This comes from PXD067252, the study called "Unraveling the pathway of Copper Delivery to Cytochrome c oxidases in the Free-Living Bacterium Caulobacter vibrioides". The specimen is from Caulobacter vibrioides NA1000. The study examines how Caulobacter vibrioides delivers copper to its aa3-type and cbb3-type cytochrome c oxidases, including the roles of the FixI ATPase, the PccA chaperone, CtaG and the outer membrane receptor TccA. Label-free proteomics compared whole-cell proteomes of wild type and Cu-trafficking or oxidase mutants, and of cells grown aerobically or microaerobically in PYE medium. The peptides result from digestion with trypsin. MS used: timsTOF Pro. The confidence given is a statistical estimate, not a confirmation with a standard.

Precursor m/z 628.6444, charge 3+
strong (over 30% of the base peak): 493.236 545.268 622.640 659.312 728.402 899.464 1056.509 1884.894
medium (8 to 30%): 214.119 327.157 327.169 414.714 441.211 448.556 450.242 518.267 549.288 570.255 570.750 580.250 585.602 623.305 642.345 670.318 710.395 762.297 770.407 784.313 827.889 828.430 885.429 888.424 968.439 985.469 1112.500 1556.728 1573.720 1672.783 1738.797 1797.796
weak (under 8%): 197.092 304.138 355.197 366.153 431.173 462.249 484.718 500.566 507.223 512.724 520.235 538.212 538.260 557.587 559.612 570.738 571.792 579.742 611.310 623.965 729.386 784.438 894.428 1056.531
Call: DGKVEIWAPTQNPESGR
Assignment confidence: fairly confident, 90%
Formula: C81H126N24O28; Precursor mass error: -3.2 ppm; Bonds covered: 7 of 16; Source protein: Membrane-bound aldehyde dehydrogenase, large subunit (CCNA_02352, A0A0H3CA84); Residues: 358-374; Measured neutral mass: 1882.911 Da
Fragment annotation: y5 (545.27), y6 (659.31), y8 (888.42), y9 (985.47), y9++ (493.24), y10 (1056.51), b6 (642.35), b7 (828.43), b7++ (414.71), b8 (899.46), b8++ (450.24), b10++ (549.29), y9-NH3 (968.44), y9-NH3++ (484.72), y10-NH3++ (520.24), prec-H2O+++ (622.64), int. PTQ (327.17), int. PTQN (441.21), int. PTQNP (538.26)